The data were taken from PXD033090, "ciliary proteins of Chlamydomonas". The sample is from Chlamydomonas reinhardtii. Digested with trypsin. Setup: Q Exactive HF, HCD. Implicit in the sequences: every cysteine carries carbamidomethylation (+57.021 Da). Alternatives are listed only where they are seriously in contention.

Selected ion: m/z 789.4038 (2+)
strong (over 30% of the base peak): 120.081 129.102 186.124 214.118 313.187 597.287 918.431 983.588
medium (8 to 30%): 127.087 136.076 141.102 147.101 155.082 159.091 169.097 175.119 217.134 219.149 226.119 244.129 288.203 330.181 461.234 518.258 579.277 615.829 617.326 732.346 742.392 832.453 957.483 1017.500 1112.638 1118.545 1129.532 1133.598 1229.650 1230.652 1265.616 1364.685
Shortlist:
1) NVVFTVWDVGGQEK (confidence 99%)
Modified residues: none
Theoretical neutral mass: 1576.7886 Da
Error: +2.8 ppm
Explained intensity: 55%
Bonds covered: 9 of 13
Protein's organism: Chlamydomonas reinhardtii
Neutral mass: 1576.793 Da
Ions assigned:
  120.081 F immonium
  129.102 y1-H2O
  159.091 W immonium
  186.124 a2
  214.118 b2
  313.187 b3
  461.234 y4
  518.258 y5
  617.326 y6
  732.346 y7
  918.431 y8
  1017.500 y9
  1118.545 y10
  1265.616 y11
  1364.685 y12